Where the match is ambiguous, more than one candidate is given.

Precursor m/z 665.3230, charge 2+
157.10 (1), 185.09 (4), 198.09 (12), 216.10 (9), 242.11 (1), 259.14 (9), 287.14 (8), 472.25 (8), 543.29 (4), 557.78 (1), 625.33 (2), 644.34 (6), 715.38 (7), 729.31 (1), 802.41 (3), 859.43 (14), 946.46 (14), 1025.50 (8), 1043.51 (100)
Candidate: ASGAPSGSATAPAER (prob. 99%)
Modifications: none | Calculated monoisotopic mass: 1328.6321 Da | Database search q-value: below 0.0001 | Measured neutral mass: 1328.631 Da | Order not fixed by the main ion series: A1-G3, P12-R15
Fragment matches: int(PS-CO) (157.10) | int(PS) (185.09) | b3-H2O (198.09) | b3 (216.10) | int(PSG) (242.11) | a4 (259.14) | b4 (287.14) | y4 (472.25) | y5 (543.29) | y12++ (557.78) | y6 (644.34) | y7 (715.38) | y8 (802.41) | y9 (859.43) | y10 (946.46) | y11-H2O (1025.50) | y11 (1043.51)

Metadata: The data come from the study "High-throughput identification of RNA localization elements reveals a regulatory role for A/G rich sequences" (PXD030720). Organism of origin: Mus musculus. The sample: material: RNA pull-down eluate from differentiated neuronal cell lysate; extract: desthiobiotinylated RNA affinity purification. Digest: trypsin. The peptides were measured on Q Exactive HF. Where isotope peaks gave a fragment's charge, it was converted to its singly charged m/z.